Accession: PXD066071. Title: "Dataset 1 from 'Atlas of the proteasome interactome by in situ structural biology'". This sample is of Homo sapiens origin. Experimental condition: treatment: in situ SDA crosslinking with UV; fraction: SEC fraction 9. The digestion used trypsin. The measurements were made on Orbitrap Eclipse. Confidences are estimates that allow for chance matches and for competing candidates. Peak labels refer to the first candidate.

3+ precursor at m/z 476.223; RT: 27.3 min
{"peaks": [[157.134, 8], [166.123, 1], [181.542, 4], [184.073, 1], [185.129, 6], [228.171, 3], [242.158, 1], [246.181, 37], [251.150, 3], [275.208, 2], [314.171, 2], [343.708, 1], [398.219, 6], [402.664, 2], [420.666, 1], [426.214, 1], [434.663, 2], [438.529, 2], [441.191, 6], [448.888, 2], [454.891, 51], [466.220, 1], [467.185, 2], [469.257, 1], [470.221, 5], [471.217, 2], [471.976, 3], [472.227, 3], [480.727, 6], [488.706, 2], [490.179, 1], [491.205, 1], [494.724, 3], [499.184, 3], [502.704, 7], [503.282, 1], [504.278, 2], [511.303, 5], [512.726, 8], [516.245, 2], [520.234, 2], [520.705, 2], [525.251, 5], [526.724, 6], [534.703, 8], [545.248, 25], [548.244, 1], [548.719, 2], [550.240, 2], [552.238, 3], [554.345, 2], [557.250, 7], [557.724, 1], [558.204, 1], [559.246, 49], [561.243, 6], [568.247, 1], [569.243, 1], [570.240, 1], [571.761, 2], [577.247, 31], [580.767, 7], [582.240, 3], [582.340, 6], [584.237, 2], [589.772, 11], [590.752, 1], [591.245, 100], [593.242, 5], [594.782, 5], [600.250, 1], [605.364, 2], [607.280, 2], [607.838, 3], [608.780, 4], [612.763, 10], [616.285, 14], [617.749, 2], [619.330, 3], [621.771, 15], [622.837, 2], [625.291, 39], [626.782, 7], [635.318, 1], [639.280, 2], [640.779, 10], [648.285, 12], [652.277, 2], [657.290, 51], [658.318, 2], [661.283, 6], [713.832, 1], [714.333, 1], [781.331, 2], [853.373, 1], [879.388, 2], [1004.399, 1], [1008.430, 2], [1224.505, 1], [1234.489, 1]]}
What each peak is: -
Peptide call: none found